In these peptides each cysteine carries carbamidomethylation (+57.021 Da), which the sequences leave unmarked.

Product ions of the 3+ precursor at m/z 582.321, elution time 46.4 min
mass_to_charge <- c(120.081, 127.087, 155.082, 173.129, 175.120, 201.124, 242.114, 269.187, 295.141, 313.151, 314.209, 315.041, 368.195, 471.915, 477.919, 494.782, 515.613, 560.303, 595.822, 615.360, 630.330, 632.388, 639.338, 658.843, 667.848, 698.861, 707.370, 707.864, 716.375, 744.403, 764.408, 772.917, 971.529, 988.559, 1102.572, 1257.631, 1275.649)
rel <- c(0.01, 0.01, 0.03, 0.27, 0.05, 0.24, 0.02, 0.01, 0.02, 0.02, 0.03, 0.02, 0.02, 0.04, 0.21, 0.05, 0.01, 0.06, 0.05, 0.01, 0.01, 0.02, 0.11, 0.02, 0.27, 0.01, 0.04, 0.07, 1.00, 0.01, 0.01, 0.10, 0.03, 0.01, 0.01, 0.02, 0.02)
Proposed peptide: SLLPGSAMGGLETSLRR (confidence 99%)
Mods: none
Formula: C73H129N23O24S
Bond coverage: 9 of 16
Source protein: Transforming growth factor beta activator LRRC32 (LRRC32, Q14392)
Protein's organism: Homo sapiens
Observed mass: 1743.941 Da
Order not shown by the fragments: S1-L2, G9-E12, T13-R16
Labelled peaks: int. PG-CO at 127.087, int. PG at 155.082, a2+ at 173.129, y1+ at 175.120, b2+ at 201.124, int. PGS at 242.114, int. PGSA at 313.151, b3+ at 314.209, y14+++ at 477.919, y9++ at 494.782, y15+++ at 515.613, y10++ at 560.303, y11++ at 595.822, y5-NH3+ at 615.360, y12-H2O++ at 630.330, y5+ at 632.388, y12++ at 639.338, y13-H2O++ at 658.843, y13++ at 667.848, y14-H2O++ at 707.370, y14-NH3++ at 707.864, y14++ at 716.375, y6-NH3+ at 744.403, y15-NH3++ at 764.408, y15++ at 772.917, y9-NH3+ at 971.529, y9+ at 988.559, y10-NH3+ at 1102.572

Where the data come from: Material from Homo sapiens was analysed. Precursors were fragmented using HCD.